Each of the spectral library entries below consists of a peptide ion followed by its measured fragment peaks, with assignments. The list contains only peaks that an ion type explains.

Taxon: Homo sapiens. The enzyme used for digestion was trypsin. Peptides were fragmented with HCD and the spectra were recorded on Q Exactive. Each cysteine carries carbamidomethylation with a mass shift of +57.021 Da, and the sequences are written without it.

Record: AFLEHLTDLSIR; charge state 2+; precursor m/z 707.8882
- 110.07 | 817 immonium H
- 120.08 | 486 immonium F
- 158.09 | 46 y1-17
- 175.12 | 380 y1
- 191.12 | 653 a2
- 215.14 | 82 internal LT
- 219.11 | 825 b2
- 223.16 | 129 internal HL-28
- 243.13 | 100 internal LE
- 249.10 | 99 internal EH-18
- 251.15 | 205 internal HL
- 261.16 | 54 internal FL
- 267.11 | 188 internal EH
- 332.20 | 291 b3
- 362.18 | 63 internal LEH-18
- 375.24 | 129 y3
- 380.19 | 189 internal LEH
- 461.24 | 51 b4
- 488.32 | 547 y4
- 570.30 | 150 a5
- 598.30 | 244 b5
- 603.35 | 178 y5
- 704.39 | 999 y6
- 711.38 | 132 b6
- 817.48 | 999 y7
- 954.54 | 846 y8
- 1065.57 | 91 y9-18
- 1083.58 | 470 y9
Reliability: 99%

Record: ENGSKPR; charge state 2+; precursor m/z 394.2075
- 102.06 | 384 a1
- 112.09 | 49 immonium R-17
- 175.12 | 262 y1
- 216.13 | 44 internal SK
- 226.08 | 220 b2-18
- 244.09 | 75 b2
- 255.14 | 127 y2-17
- 272.17 | 999 y2
- 283.11 | 39 b3-18
- 400.27 | 244 y3
- 487.30 | 161 y4
- 544.32 | 645 y5
- 658.37 | 75 y6
Reliability: 99%